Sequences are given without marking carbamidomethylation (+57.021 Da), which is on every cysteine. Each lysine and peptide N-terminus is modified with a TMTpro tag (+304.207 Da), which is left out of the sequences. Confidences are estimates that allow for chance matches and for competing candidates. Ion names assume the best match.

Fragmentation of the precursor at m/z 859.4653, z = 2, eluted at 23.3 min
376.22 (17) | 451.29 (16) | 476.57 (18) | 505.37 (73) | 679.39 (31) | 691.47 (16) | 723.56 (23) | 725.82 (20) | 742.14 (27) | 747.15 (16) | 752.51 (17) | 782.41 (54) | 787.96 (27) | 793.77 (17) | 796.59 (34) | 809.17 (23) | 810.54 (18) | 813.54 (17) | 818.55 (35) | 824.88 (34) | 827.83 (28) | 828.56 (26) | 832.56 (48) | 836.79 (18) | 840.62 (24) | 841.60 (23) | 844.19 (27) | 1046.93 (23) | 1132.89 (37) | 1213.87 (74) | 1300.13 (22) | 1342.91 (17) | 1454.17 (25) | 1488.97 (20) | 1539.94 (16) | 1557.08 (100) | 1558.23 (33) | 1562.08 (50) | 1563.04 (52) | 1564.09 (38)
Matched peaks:
376.22,b1
451.29,y1
505.37,b2
723.56,y4
824.88,y5
1213.87,y8
1342.91,y9
Interpretation: AEPYETSQGK
P(correct): 95%
Monoisotopic mass: 1716.9180 Da
Intensity explained: 21%
Bonds covered: 5 of 9
Species: Homo sapiens
Order taken from the database: P3-E5, S7-G9

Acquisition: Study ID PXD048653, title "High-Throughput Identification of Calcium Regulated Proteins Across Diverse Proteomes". The biological material was derived from Homo sapiens. Sample conditions: strain: HEK293T; material: cell lysate, soluble fraction after heating; treatment: thermal gradient 42-62 °C (PISA). Proteins were digested with trypsin. Acquired on Orbitrap Eclipse with CID. Low-resolution MS/MS; allow 0.5 m/z on fragment masses.